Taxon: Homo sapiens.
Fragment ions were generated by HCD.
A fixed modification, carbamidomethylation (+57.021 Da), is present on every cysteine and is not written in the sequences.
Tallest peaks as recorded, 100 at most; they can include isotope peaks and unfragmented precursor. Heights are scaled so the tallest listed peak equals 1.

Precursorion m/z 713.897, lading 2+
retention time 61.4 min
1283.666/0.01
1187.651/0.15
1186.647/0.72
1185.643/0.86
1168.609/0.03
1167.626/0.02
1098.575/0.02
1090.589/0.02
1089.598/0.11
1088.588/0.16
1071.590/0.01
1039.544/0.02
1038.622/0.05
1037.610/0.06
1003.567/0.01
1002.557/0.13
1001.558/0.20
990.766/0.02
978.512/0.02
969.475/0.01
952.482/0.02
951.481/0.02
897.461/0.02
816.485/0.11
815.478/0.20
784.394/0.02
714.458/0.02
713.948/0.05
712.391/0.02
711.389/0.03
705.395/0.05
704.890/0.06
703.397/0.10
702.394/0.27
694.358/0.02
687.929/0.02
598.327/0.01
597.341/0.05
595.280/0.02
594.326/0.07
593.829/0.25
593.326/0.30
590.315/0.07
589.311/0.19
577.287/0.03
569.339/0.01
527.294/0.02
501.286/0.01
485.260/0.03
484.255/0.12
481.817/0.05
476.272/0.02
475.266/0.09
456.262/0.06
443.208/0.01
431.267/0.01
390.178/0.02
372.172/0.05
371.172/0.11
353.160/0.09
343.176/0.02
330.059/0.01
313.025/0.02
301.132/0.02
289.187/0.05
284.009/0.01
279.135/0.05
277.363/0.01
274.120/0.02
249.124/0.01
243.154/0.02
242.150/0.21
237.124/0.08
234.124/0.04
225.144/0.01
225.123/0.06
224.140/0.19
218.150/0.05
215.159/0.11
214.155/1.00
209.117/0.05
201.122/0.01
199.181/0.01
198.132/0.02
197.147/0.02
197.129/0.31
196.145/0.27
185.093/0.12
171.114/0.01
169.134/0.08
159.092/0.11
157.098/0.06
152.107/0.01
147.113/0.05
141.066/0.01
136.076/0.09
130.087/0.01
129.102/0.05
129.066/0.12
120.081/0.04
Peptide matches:
- QIPSWLINWAAK 99%
Mods: none
Monoisotopic mass: 1425.7769 Da
Explained intensity: 77%
Bonds covered: 10 of 11
Protein match: Phosphatidylcholine transfer protein (PCTP, Q9UKL6)
Order taken from the database: Q1-I2
Peak annotations: 147.113: y1 | 218.150: y2 | 289.187: y3 | 475.266: y4 | 589.311: y5 | 702.394: y6 | 815.478: y7 | 1001.558: y8 | 501.286: y8^2+ | 1088.588: y9 | 1185.643: y10 | 593.326: y10^2+ | 242.150: b2 | 129.102: y1-18 | 130.087: y1-17 | 201.122: y2-17 | 1167.626: y10-18 | 1168.609: y10-17 | 224.140: b2-18 | 225.123: b2-17 | 214.155: a2 | 704.890: parent-18^2+ | 157.098: internal PS-28 | 185.093: internal PS | 274.120: internal SW | 301.132: internal NW | 353.160: internal PSW-18 | 371.172: internal PSW | 443.208: internal NWAA | 484.255: internal IPSW | 597.341: internal PSWLI | 159.092: immonium W | 215.159: a2 iso1 | 225.144: b2-18 iso1 | 243.154: b2 iso1 | 372.172: internal PSW iso1 | 476.272: y4 iso1 | 485.260: internal IPSW iso1 | 590.315: y5 iso1 | 593.829: y10^2+ iso1 | 594.326: y10^2+ iso2 | 703.397: y6 iso1 | 705.395: parent-18^2+ iso1 | 816.485: y7 iso1 | 1002.557: y8 iso1 | 1003.567: y8 iso2 | 1089.598: y9 iso1 | 1186.647: y10 iso1 | 1187.651: y10 iso2